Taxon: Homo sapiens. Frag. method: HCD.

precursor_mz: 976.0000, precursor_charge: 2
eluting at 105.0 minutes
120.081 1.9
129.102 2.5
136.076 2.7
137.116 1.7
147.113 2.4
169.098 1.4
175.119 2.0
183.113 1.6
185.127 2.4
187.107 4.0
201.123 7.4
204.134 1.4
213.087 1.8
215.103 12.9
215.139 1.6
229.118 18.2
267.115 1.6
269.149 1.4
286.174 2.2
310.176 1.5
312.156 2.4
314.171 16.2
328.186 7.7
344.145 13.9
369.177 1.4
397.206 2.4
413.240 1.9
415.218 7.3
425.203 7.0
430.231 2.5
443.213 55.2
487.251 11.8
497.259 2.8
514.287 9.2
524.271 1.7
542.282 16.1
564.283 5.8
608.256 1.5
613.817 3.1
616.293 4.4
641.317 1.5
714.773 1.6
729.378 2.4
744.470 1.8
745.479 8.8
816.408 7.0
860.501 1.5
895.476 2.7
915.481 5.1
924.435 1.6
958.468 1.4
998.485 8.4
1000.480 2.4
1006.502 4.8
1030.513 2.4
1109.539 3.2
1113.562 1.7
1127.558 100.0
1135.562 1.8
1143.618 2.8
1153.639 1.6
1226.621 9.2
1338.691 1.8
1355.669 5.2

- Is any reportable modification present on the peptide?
  None to report.

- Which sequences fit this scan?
  GPKVDVEVPDVSLEGPEGK
Conf.: 98%

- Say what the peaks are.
  y1-H2O+ (129.102) | y1+ (147.113) | y2-NH3+ (187.107) | y2+ (204.134) | int VEV-H2O (310.176) | int VPD (312.156) | int VDV (314.171) | int VEV (328.186) | int DVE (344.145) | int LEGP (397.206) | int DVSL (415.218) | y4+ (430.231) | int VDVE (443.213) | y5+ (487.251) | y11++ (564.283) | y12++ (613.817) | y6+ (616.293) | int PDVSLE (641.317) | y7+ (729.378) | y8+ (816.408) | y9+ (915.481) | y10+ (1030.513) | y11-H2O+ (1109.539) | y11+ (1127.558) | y12+ (1226.621) | y13+ (1355.669)

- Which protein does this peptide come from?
  Neuroblast differentiation-associated protein AHNAK (AHNAK, Q09666), residues 1287 to 1305.

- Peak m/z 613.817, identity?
  That peak, m/z 613.817, is y12++: the last 12 residues (VPDVSLEGPEGK), charge 2+.

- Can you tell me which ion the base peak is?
  That's y11+ at m/z 1127.558, in other words the last 11 residues (PDVSLEGPEGK), charge 1+.

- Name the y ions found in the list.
  y1, y2, y4, y5, y6, y7, y8, y9, y10, y11, y12 and y13.